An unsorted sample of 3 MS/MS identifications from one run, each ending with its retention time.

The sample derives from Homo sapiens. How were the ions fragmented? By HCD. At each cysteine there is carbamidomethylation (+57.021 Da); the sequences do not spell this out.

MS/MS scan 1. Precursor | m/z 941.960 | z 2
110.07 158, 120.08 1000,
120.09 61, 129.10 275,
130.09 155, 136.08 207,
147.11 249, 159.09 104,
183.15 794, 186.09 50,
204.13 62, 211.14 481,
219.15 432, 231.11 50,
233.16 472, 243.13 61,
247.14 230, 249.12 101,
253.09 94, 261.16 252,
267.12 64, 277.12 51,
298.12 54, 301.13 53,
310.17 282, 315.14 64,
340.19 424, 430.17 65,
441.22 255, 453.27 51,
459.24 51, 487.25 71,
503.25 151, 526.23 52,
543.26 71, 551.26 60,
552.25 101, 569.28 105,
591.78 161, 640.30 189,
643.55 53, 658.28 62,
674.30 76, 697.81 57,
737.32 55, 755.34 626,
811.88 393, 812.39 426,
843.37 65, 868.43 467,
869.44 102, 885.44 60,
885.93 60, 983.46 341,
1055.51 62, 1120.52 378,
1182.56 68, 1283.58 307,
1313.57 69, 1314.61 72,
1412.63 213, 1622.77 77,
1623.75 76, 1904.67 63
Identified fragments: y1+ +K at 147.11 | y2+ +Y at 310.17 | y3+ +M at 441.22 | y4+ +Q at 569.28 | y5+ +W at 755.34 | y6+ +I at 868.43 | y7+ +D at 983.46 | y8+ +H at 1120.52 | y9+ +Y at 1283.58 | y10+ +E at 1412.63 | y12+ +PI at 1622.77 | y12++ at 811.88 | b2+ +IF at 261.16 | y1-H2O+ at 129.10 | y1-NH3+ at 130.09 | y4-H2O+ at 551.26 | y4-NH3+ at 552.25 | y10-H2O++ at 697.81 | a2+ at 233.16 | PI-CO internal at 183.15 | PI internal at 211.14 | IE internal at 243.13 | HD internal at 253.09 | YH internal at 301.13 | WQ internal at 315.14 | PIE internal at 340.19 | EYH internal at 430.17 | FPIE internal at 487.25 | PIEY internal at 503.25 | IEYH internal at 543.26 | PIEYH internal at 640.30 | imm(H) at 110.07 | imm(F) at 120.08 | imm(Y) at 136.08 | imm(W) at 159.09 | y12++ isotope at 812.39
Peptide matches:
1. IFPIEYHDIWQMYK, 0.99
tR = 57.1 min

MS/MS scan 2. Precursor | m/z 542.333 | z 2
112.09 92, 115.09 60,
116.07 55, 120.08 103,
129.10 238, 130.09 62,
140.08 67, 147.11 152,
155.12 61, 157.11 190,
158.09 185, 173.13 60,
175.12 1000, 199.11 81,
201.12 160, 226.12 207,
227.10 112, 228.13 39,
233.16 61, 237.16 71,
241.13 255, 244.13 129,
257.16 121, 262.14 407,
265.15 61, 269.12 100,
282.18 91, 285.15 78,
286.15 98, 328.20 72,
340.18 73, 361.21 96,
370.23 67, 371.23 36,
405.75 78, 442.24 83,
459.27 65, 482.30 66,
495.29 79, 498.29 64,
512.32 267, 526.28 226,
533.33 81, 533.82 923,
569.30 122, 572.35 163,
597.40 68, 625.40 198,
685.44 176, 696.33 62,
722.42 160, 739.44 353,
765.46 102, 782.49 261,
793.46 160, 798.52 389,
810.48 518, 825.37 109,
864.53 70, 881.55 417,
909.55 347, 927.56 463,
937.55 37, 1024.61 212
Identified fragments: y1+ +R at 175.12 | y4+ +NAV at 459.27 | y5+ +I at 572.35 | y6+ +I at 685.44 | y7+ +I at 798.52 | y8+ +E at 927.56 | b2+ +RE at 286.15 | b4+ +II at 512.32 | b5+ +I at 625.40 | b6+ +N at 739.44 | b6++ at 370.23 | b7+ +A at 810.48 | b7++ at 405.75 | b8+ +V at 909.55 | y1-H2O+ at 157.11 | y1-NH3+ at 158.09 | y2-NH3+ at 257.16 | y3-NH3+ at 328.20 | y4-NH3+ at 442.24 | b2-NH3+ at 269.12 | b4-NH3+ at 495.29 | b6-NH3+ at 722.42 | b7-NH3+ at 793.46 | a3+ at 371.23 | a5+ at 597.40 | a7+ at 782.49 | a8+ at 881.55 | precursor-H2O++ at 533.33 | precursor-NH3++ at 533.82 | IN internal at 228.13 | NAV internal at 285.15 | imm(R-NH3) at 112.09
Peptide matches:
1. REIIINAVR, 0.99
tR = 33.6 min

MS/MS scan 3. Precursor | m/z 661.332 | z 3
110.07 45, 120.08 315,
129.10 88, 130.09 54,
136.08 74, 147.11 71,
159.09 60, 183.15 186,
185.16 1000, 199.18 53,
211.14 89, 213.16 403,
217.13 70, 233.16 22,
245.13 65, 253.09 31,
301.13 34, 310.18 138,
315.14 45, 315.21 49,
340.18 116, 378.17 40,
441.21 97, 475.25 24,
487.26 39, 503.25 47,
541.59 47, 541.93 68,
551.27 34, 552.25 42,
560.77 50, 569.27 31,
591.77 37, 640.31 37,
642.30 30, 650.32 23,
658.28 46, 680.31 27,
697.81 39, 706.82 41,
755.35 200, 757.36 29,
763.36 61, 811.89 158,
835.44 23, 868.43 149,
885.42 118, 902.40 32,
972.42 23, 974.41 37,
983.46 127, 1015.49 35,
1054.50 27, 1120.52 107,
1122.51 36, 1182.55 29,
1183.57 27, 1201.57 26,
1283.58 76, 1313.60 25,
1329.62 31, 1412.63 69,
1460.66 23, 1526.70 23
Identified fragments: y1+ +K at 147.11 | y2+ +Y at 310.18 | y3+ +M at 441.21 | y4+ +Q at 569.27 | y5+ +W at 755.35 | y6+ +I at 868.43 | y7+ +D at 983.46 | y8+ +H at 1120.52 | y8++ at 560.77 | y9+ +Y at 1283.58 | y9++ at 642.30 | y10+ +E at 1412.63 | y10++ at 706.82 | y11++ +I at 763.36 | y12++ +P at 811.89 | y12+++ at 541.59 | y13++ +F at 885.42 | b2+ +VI at 213.16 | y1-H2O+ at 129.10 | y1-NH3+ at 130.09 | y4-H2O+ at 551.27 | y4-NH3+ at 552.25 | y10-H2O++ at 697.81 | a2+ at 185.16 | PI-CO internal at 183.15 | PI internal at 211.14 | FP-CO internal at 217.13 | FP internal at 245.13 | HD internal at 253.09 | YH internal at 301.13 | WQ internal at 315.14 | PIE internal at 340.18 | FPIE internal at 487.26 | PIEY internal at 503.25 | PIEYH internal at 640.31 | imm(H) at 110.07 | imm(F) at 120.08 | imm(Y) at 136.08 | imm(W) at 159.09 | y12+++ isotope at 541.93
Peptide matches:
1. VIFPIEYHDIWQMYK, 0.99
tR = 53.6 min